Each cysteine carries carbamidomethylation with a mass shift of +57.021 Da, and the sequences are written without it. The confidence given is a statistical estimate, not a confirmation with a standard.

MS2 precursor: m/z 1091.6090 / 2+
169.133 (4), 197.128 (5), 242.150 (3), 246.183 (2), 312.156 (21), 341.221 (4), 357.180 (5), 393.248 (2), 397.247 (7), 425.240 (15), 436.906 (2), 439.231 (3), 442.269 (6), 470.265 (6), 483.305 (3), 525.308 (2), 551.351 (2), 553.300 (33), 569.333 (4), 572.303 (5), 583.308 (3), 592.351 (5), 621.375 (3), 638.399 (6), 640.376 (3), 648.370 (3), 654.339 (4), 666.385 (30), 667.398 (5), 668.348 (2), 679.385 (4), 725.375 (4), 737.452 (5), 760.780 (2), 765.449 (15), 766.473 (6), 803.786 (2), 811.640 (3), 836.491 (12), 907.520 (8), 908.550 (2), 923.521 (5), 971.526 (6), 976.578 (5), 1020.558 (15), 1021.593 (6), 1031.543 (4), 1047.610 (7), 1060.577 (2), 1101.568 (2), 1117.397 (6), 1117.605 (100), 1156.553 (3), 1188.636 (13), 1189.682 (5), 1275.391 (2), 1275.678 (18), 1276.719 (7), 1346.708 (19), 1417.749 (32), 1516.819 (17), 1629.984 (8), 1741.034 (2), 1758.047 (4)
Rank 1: PVDLQLVAASAPPPFSGAAFVK (prob. 90%)
Formula: C103H160N24O28
Cleavages seen: 15 of 21
Taxon: Homo sapiens
Neutral mass: 2181.203 Da
Order not shown by the fragments: P1-V2, P13-F15, G17-A19, V21-K22
Peak annotations: 169.13: a2, 197.13: b2, 242.15: int(LQ), 246.18: y2, 312.16: b3, 341.22: int(QLV), 357.18: int(DLQ), 393.25: y3, 397.25: a4, 425.24: b4, 439.23: int(PPPF), 470.27: int(DLQL), 525.31: a5, 553.30: b5, 592.35: y6, 648.37: b6-H2O, 666.39: b6, 679.39: y7, 737.45: a7, 765.45: b7, 836.49: b8, 907.52: b9, 1020.56: y10, 1117.61: y11, 1188.64: y12, 1275.68: y13, 1346.71: y14, 1417.75: y15, 1516.82: y16

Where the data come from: Source organism: Homo sapiens. The digestion used trypsin. The fragments were produced by HCD.